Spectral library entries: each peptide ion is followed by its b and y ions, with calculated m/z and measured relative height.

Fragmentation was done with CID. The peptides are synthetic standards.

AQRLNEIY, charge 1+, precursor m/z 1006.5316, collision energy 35
<pre>
> 935.495 20 (y7);
> 825.458 629 (b7);
> 807.436 160 (y6);
> 712.374 999 (b6);
> 583.331 140 (b5);
> 469.288 30 (b4);
> 424.208 30 (y3);
> 356.204 90 (b3)
</pre>

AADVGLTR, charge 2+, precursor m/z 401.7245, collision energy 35
<pre>
> 731.405 20 (y7);
> 660.367 569 (y6);
> 628.330 50 (b7);
> 545.341 240 (y5);
> 527.282 130 (b6);
> 446.272 999 (y4);
> 414.198 90 (b5);
> 389.251 220 (y3);
> 366.206 70 (y7++);
> 357.177 460 (b4);
> 330.687 50 (y6++);
> 276.167 110 (y2);
> 273.174 30 (y5++);
> 258.108 230 (b3);
> 175.119 240 (y1);
> 143.081 140 (b2)
</pre>

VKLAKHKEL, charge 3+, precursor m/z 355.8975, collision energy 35
<pre>
> 725.430 30 (y6);
> 654.393 10 (y5);
> 540.387 60 (b5);
> 526.298 100 (y4);
> 483.808 589 (y8++);
> 467.795 80 (b8++);
> 419.761 999 (y7++);
> 412.292 40 (b4);
> 403.274 70 (b7++);
> 389.239 30 (y3);
> 363.219 40 (y6++);
> 341.255 60 (b3);
> 339.227 10 (b6++);
> 327.700 30 (y5++);
> 270.697 60 (b5++);
> 263.653 240 (y4++);
> 228.171 50 (b2);
> 132.102 10 (y1)
</pre>

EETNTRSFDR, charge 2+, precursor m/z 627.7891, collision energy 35
<pre>
> 1080.459 999 (b9);
> 965.432 34 (b8);
> 731.332 69 (b6);
> 575.231 34 (b5);
> 563.268 758 (y9++);
> 524.246 276 (y4);
> 498.746 896 (y8++);
> 437.214 69 (y3)
</pre>

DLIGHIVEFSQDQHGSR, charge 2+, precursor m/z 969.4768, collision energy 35
<pre>
> 1763.835 30 (b16);
> 1676.803 30 (b15);
> 1619.781 70 (b14);
> 1596.751 70 (y14);
> 1539.730 30 (y13);
> 1482.722 70 (b13);
> 1402.671 380 (y12);
> 1354.664 280 (b12);
> 1289.587 999 (y11);
> 1239.637 50 (b11);
> 1190.518 519 (y10);
> 1111.578 50 (b10);
> 1061.476 500 (y9);
> 1024.546 180 (b9);
> 914.407 380 (y8);
> 911.963 370 (y16++);
> 882.421 20 (b16++);
> 877.478 260 (b8);
> 855.421 210 (y15++);
> 838.905 20 (b15++);
> 827.375 90 (y7);
> 810.394 30 (b14++);
> 798.879 400 (y14++);
> 770.369 180 (y13++);
> 748.435 260 (b7);
> 741.865 20 (b13++);
> 701.839 30 (y12++);
> 699.317 130 (y6);
> 649.367 430 (b6);
> 620.322 10 (b11++);
> 584.290 380 (y5);
> 556.293 10 (b10++);
> 536.283 290 (b5);
> 512.777 10 (b9++);
> 456.231 90 (y4);
> 399.224 20 (b4);
> 319.172 50 (y3)
</pre>

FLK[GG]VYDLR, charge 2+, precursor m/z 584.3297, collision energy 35
<pre>
> 1020.584 10 (y7);
> 993.540 60 (b7);
> 907.500 410 (y6);
> 880.456 679 (b6);
> 765.429 110 (b5);
> 665.362 729 (y5);
> 602.366 260 (b4);
> 566.293 659 (y4);
> 510.795 110 (y7++);
> 503.298 559 (b3);
> 497.274 10 (b7++);
> 454.253 539 (y6++);
> 403.230 160 (y3);
> 288.203 999 (y2);
> 261.160 90 (b2);
> 175.119 40 (y1)
</pre>

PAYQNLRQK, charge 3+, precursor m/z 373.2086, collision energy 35
<pre>
> 786.458 10 (y6);
> 658.399 40 (y5);
> 574.262 30 (b5);
> 544.357 20 (y4);
> 510.783 999 (y8++);
> 486.257 30 (b8++);
> 475.264 789 (y7++);
> 460.219 30 (b4);
> 431.272 70 (y3);
> 422.227 50 (b7++);
> 393.733 40 (y6++);
> 332.160 30 (b3);
> 329.703 30 (y5++);
> 275.171 10 (y2);
> 272.682 10 (y4++);
> 216.140 10 (y3++);
> 169.097 70 (b2);
> 147.113 30 (y1)
</pre>

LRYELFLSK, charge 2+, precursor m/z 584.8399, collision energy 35
<pre>
> 1022.567 410 (b8);
> 935.535 999 (b7);
> 899.487 160 (y7);
> 822.451 509 (b6);
> 736.424 20 (y6);
> 675.382 190 (b5);
> 607.381 130 (y5);
> 562.298 270 (b4);
> 528.298 40 (y8++);
> 511.787 40 (b8++);
> 494.297 120 (y4);
> 468.271 40 (b7++);
> 450.247 10 (y7++);
> 433.256 20 (b3);
> 411.729 30 (b6++);
> 347.229 120 (y3);
> 338.195 20 (b5++);
> 270.192 40 (b2);
> 234.145 260 (y2)
</pre>

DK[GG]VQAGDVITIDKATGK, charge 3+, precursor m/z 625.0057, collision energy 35
<pre>
> 1369.696 10 (b12);
> 1254.669 10 (b11);
> 1141.585 10 (b10);
> 1045.625 10 (y10);
> 1040.537 10 (b9);
> 946.557 60 (y9);
> 927.453 100 (b8);
> 879.491 30 (y16++);
> 863.952 30 (b16++);
> 835.441 280 (b15++);
> 833.473 270 (y8);
> 828.385 90 (b7);
> 784.918 70 (b14++);
> 758.422 999 (y15++);
> 749.399 30 (b13++);
> 732.425 150 (y7);
> 713.358 30 (b6);
> 708.888 679 (y14++);
> 685.352 30 (b12++);
> 656.336 90 (b5);
> 644.859 330 (y13++);
> 619.341 370 (y6);
> 609.340 310 (y12++);
> 585.299 130 (b4);
> 580.830 40 (y11++);
> 571.296 120 (b10++);
> 523.316 160 (y10++);
> 520.772 60 (b9++);
> 504.314 130 (y5);
> 473.782 140 (y9++);
> 464.230 60 (b8++);
> 457.241 529 (b3);
> 417.240 210 (y8++);
> 414.696 40 (b7++);
> 376.219 80 (y4);
> 366.716 50 (y7++);
> 358.172 380 (b2);
> 357.182 50 (b6++);
> 328.672 20 (b5++);
> 310.174 40 (y6++);
> 305.182 40 (y3);
> 293.153 10 (b4++);
> 252.661 30 (y5++);
> 229.124 50 (b3++);
> 204.134 40 (y2)
</pre>

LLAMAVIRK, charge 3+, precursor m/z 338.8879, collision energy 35
<pre>
> 586.404 10 (y5);
> 451.286 210 (y8++);
> 416.298 20 (y3);
> 394.744 999 (y7++);
> 359.226 20 (y6++);
> 293.705 10 (y5++);
> 227.175 110 (b2)
</pre>